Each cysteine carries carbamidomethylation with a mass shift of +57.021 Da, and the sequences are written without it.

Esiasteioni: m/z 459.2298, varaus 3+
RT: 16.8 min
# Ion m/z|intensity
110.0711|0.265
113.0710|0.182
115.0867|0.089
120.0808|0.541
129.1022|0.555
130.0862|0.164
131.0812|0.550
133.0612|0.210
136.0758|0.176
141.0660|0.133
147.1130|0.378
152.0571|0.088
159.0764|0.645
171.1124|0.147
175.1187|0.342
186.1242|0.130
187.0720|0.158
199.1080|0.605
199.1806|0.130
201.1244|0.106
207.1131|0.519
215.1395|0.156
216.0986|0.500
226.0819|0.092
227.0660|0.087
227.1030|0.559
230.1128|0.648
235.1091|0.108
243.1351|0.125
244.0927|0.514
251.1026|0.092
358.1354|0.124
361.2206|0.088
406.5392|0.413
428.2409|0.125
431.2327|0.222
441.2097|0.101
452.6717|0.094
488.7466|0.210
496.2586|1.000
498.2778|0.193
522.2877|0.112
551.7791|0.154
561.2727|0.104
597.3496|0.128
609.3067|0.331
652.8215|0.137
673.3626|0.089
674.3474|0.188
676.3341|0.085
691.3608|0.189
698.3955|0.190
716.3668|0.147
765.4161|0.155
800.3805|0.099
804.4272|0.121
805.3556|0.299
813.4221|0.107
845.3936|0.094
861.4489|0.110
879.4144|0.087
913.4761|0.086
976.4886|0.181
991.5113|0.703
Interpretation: ASPEPEKDFVEK
Match confidence: high
PTMs: none
Molecular formula: C61H94N14O22
Monoisotopic mass: 1374.6667 Da
Mass error: +0.6 ppm
Bond coverage: 6 of 11
Protein match: Protein kinase C binding protein 1 (Zmynd8, Q80Y82)
Protein's organism: Mus musculus
Peaks accounted for: {"y1": 147.1130, "y4": 522.2877, "y6": 765.4161, "y8": 991.5113, "y8++": 496.2586, "y10++": 609.3067, "y10+++": 406.5392, "y11++": 652.8215, "b2": 159.0764, "y1-H2O": 129.1022, "y1-NH3": 130.0862, "y9-H2O++": 551.7791, "b2-H2O": 141.0660, "a2": 131.0812, "internal-PEKDFV": 716.3668, "imm. F": 120.0808}

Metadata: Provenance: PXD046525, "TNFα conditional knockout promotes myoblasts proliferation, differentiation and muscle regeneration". Derived from Mus musculus. Experimental condition: material: primary myoblasts; genotype: floxed control (Tnf flox); time: 2 days differentiation; extract: nuclear protein fraction. For digestion, trypsin was used. Recorded with HCD fragmentation (instrument: Orbitrap Exploris 480).